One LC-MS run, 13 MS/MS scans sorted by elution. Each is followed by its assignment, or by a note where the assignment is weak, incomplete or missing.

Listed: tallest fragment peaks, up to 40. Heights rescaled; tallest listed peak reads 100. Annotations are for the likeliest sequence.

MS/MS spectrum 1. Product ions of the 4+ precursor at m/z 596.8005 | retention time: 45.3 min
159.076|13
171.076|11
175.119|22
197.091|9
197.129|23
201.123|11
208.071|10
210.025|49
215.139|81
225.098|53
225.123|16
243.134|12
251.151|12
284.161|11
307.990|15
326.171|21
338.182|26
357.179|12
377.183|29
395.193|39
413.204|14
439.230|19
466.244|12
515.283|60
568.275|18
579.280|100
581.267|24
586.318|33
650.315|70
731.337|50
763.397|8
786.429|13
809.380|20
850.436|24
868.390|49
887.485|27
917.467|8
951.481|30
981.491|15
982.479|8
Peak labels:
  225.098 b2
  731.337 y5
  868.390 y6
  951.481 b8
  338.182 b3
  581.267 b5
  175.119 y1
  439.230 y3
  568.275 y4
  357.179 LQD internal
  466.244 b4
Peptide call: SHLQDLKEVTHNIHYETYR via the M+1 peak
Conf.: almost certain

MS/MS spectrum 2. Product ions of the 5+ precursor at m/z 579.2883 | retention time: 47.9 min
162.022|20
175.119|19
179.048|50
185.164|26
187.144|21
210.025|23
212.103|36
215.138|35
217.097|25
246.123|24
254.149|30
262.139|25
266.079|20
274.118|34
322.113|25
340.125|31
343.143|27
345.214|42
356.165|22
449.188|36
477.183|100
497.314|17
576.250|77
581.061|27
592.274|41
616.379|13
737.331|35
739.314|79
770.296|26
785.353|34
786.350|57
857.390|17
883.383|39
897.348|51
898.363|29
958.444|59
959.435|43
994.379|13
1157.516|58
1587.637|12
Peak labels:
  477.183 b4
  739.314 b6
  576.250 b5
  958.444 y9
  786.350 y7
  345.214 y3
  592.274 y5
  449.188 a4
  340.125 b3
  343.143 PNM internal
  322.113 b3-H2O
  356.165 y6-H2O²⁺
  857.390 y8
Peptide call: SDHHVYLEGTLLKPNMVTAGHSC(cam)PTK
Conf.: highly likely

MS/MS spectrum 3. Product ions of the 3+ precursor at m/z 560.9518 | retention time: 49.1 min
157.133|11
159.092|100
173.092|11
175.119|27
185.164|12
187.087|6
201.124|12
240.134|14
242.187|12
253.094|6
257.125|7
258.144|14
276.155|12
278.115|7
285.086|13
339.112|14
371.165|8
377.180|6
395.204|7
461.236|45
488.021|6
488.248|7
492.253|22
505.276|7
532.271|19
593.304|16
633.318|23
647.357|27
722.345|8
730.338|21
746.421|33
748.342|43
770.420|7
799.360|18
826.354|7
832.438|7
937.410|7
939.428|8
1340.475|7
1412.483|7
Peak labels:
  159.092 immonium W
  461.236 y4
  748.342 y7
  746.421 b7
  647.357 b6
  633.318 y6
  730.338 y7-H2O
  532.271 y5
  258.144 y2-H2O
  276.155 y2
  242.187 IK internal
  173.092 TA internal
  257.125 AGQ internal
  278.115 YN internal
  505.276 KYNV internal
  377.180 YNV internal
Peptide call: GAIKYNVWDTAGQEK via the M+1 peak
Conf.: almost certain

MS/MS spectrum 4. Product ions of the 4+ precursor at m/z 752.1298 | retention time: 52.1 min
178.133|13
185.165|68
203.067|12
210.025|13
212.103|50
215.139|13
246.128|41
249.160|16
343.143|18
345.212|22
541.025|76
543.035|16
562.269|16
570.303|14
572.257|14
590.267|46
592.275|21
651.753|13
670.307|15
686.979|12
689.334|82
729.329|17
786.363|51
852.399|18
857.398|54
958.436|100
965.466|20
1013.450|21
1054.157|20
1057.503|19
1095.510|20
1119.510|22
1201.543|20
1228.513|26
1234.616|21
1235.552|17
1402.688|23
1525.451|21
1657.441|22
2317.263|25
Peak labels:
  958.436 y9
  689.334 b6
  857.398 y8
  786.363 y7
  212.103 PN internal
  590.267 b5
  345.212 y3
  592.275 y5
  965.466 b8
  1057.503 y10
  343.143 PNM internal
  852.399 b7
  729.329 y6
  562.269 a5
  572.257 b5-H2O
  215.139 TL internal
  203.067 SD internal
Peptide call: LSDHHVYLEGTLLKPNMVTAGHSC(cam)PTK
Conf.: highly likely

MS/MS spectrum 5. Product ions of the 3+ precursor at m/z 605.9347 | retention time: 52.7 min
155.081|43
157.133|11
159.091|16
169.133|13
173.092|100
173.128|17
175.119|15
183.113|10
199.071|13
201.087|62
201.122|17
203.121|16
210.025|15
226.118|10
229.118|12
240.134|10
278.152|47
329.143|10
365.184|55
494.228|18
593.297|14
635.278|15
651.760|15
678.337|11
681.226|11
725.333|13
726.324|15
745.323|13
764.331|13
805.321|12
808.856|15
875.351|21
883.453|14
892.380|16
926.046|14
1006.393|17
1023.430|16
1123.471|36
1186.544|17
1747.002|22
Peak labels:
  173.092 a2
  201.087 b2
  365.184 y3
  278.152 y2
  494.228 y4
  635.278 y10-H2O²⁺
  593.297 y5
  329.143 b3
Peptide call: AEQAERYDEMVESMK
Conf.: highly likely

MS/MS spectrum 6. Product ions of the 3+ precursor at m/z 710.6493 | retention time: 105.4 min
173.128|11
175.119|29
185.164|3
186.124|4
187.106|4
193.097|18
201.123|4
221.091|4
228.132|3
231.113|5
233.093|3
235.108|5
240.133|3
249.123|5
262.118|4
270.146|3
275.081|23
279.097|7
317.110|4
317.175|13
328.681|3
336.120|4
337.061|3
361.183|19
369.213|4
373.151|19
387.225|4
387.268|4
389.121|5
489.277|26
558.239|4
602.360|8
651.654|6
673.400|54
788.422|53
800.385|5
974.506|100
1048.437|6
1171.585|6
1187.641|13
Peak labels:
  974.506 y8
  673.400 y6
  788.422 y7
  175.119 y1
  489.277 y4
  275.081 NC(cam) internal
  361.183 y3
  373.151 WDA internal
  193.097 GY-CO internal
  602.360 y5
  279.097 YD internal
  389.121 NC(cam)N internal
  336.120 GYD internal
  262.118 FN internal
  221.091 GY internal
Peptide call: AGYDDFNC(cam)NVWDALKADR
Conf.: highly likely

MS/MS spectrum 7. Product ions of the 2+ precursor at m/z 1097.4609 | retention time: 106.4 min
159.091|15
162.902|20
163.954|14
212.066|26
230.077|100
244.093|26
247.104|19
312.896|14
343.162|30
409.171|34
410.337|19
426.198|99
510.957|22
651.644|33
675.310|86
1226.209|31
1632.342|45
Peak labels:
  230.077 b2
  426.198 b4-H2O
  343.162 b3
  212.066 b2-H2O
  244.093 DQ internal
  247.104 y2
  159.091 immonium W
Peptide call: DNLTLWTSDQQDSEAGDANN
Conf.: about even

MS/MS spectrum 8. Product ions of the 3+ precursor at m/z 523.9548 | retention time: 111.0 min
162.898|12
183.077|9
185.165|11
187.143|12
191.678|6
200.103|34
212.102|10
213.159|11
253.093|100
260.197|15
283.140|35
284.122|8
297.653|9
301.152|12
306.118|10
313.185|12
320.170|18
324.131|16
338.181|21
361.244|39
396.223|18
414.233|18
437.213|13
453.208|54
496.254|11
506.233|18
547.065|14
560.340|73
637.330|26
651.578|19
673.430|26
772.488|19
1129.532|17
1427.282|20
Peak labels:
  253.093 HD internal
  560.340 y5
  453.208 b4
  361.244 y3
  283.140 AQT-H2O internal
  200.103 AQ internal
  673.430 y6
  637.330 b6
  338.181 b3
  772.488 y7
  506.233 b5-H2O
  320.170 b3-H2O
  414.233 LAQT internal
  324.131 HDA internal
  260.197 y2
  437.213 LHDA internal
  313.185 LAQ internal
  301.152 AQT internal
  496.254 b9-H2O²⁺
  185.165 VL-CO internal
  213.159 VL internal
Peptide call: SLHDALC(cam)VLAQTIK via the M+1 peak
Conf.: almost certain

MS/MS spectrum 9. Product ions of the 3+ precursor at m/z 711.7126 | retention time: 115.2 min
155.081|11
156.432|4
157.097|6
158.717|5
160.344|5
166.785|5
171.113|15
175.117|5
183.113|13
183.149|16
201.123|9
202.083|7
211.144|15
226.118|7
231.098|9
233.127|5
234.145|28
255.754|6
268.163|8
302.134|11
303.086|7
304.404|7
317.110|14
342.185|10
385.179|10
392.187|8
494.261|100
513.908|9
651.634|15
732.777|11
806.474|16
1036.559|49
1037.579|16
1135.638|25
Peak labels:
  494.261 y4
  1036.559 y9
  234.145 y2
  1135.638 y10
  806.474 y7
  183.149 PL-CO internal
  171.113 b2
  211.144 PL internal
  317.110 GGSD internal
  183.113 VT-H2O internal
  155.081 GP internal
  302.134 TEA internal
  342.185 PLM internal
  231.098 TE internal
  201.123 VT internal
  268.163 LGP internal
  202.083 GGS internal
Peptide call: GIGGSDLGPLMVTEALKPYSK
Conf.: highly likely

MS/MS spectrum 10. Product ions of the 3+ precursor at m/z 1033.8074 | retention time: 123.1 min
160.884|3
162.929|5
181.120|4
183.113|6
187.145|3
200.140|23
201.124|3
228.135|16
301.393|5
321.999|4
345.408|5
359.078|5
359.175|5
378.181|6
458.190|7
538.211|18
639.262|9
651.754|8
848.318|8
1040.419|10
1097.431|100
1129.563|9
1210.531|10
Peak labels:
  1097.431 y11
  200.140 a2
  538.211 y4
  228.135 b2
  1040.419 y10
  1210.531 y12
  639.262 y5
  378.181 y3
  359.175 b3
  201.124 y2-NH3
Peptide call: NLMDEVVEATKN(deam)GC(cam)ITIIGGGDTATC(cam)C(cam)AK
Conf.: highly likely

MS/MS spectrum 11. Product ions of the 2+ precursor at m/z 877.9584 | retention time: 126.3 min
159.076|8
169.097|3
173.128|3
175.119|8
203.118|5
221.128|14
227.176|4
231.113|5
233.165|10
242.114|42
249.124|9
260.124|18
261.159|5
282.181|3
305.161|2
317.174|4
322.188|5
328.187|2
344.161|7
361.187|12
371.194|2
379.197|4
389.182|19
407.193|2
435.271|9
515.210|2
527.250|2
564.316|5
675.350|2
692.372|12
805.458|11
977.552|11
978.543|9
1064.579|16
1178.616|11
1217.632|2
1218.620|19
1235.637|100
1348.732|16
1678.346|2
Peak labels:
  1235.637 y11
  242.114 b3-H2O
  389.182 b4-H2O
  1218.620 y11-NH3
  260.124 b3
  1064.579 y9
  1348.732 y12
  221.128 TF-CO internal
  692.372 y5
  805.458 y6
  977.552 y8
  1178.616 y10
  233.165 FI-CO internal
  249.124 TF internal
  435.271 y3
  159.076 b2
  175.119 y1
  564.316 y4
  231.113 TF-H2O internal
  261.159 FI internal
  322.188 y2
  379.197 a4
  407.193 b4
  305.161 y2-NH3
  1217.632 y11-H2O
  371.194 IQE internal
  675.350 y5-NH3
Peptide call: SATFIGNSTAIQELFR
Conf.: almost certain

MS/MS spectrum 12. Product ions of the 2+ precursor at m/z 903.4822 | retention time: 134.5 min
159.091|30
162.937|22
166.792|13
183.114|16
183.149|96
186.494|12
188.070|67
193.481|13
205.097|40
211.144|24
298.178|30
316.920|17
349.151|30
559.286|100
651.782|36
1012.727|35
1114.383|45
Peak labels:
  559.286 y5
  205.097 y1
  298.178 PIS internal
  159.091 immonium W
  349.151 y3
Peptide call: KIGYNPASVAFVPISGW
Conf.: about even

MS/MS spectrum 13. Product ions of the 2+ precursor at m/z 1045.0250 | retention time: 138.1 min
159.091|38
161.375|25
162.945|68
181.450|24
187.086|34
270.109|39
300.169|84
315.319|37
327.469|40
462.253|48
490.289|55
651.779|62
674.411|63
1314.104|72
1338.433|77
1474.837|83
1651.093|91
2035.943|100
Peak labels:
  300.169 b2
  674.411 y6
  462.253 y4
  270.109 GPD internal
  159.091 immonium W
Peptide call: IWC(cam)FGPDGTGPNILVDVTK
Conf.: about even

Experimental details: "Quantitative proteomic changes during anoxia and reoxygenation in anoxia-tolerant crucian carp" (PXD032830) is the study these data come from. Sample conditions: organism: Carassius carassius. Cleaved with trypsin. The instrument used was Q Exactive.